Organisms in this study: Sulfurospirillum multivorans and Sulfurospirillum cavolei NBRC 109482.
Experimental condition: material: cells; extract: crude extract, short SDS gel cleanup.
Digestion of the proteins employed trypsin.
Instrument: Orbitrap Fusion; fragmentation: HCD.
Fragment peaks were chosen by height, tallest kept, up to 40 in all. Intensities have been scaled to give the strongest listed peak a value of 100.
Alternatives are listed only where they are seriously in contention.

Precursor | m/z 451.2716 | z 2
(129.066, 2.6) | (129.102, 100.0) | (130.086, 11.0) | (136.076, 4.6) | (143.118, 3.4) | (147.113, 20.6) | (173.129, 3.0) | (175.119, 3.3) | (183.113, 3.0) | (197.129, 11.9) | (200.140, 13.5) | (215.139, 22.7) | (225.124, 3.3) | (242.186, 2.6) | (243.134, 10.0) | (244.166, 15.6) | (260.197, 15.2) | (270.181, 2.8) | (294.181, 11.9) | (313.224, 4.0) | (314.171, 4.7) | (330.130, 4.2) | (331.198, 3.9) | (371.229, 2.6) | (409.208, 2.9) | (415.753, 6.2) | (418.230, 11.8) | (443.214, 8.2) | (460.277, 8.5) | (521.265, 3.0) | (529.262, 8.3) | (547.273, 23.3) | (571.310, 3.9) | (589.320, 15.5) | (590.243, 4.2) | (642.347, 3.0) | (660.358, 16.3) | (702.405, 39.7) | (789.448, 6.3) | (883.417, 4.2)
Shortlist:
  AKIEAELK - 99%
PTMs: none | Precursor mass error: +0.7 ppm | Intensity explained: 60% | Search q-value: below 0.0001 | Taxon: Sulfurospirillum multivorans | Order taken from the database: A5-E6
Identified fragments: 129.102 [y1-18], 130.086 [y1-17], 147.113 [y1], 183.113 [b2-17], 200.140 [b2], 242.186 [y2-18], 260.197 [y2], 313.224 [b3], 314.171 [IEA internal], 330.130 [EAE internal], 371.229 [y3-18], 415.753 [y7^2], 443.214 [IEAE internal], 460.277 [y4], 571.310 [y5-18], 589.320 [y5], 642.347 [b6], 702.405 [y6]